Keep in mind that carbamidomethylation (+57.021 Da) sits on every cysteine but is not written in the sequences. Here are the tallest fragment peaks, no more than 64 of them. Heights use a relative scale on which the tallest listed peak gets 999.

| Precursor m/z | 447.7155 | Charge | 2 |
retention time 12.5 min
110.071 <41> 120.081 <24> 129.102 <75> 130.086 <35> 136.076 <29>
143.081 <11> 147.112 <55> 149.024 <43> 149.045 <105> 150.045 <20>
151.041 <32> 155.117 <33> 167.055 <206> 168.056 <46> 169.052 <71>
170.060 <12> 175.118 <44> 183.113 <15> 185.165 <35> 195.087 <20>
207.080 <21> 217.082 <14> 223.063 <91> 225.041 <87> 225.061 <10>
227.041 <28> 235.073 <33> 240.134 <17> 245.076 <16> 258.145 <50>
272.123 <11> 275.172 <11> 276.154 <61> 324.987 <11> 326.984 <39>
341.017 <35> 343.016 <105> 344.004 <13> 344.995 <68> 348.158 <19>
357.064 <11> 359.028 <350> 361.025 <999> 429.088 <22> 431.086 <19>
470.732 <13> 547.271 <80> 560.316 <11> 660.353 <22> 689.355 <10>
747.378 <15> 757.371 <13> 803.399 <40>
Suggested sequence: M(ox)SIVGDEK (highly likely)
Modified residues: oxidation on M1; Elemental formula: C36H63N9O15S; Bonds covered: 5 of 7; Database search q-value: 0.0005; Neutral mass: 893.416 Da
Marked peaks:
* 129.10 = y1-18
* 130.09 = y1-17
* 147.11 = y1
* 207.08 = a2
* 235.07 = b2
* 258.15 = y2-18
* 276.15 = y2
* 348.16 = b3
* 547.27 = y5
* 660.35 = y6
* 747.38 = y7

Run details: Protease used: trypsin. The measurements used Q Exactive as the mass spectrometer and HCD for fragmentation.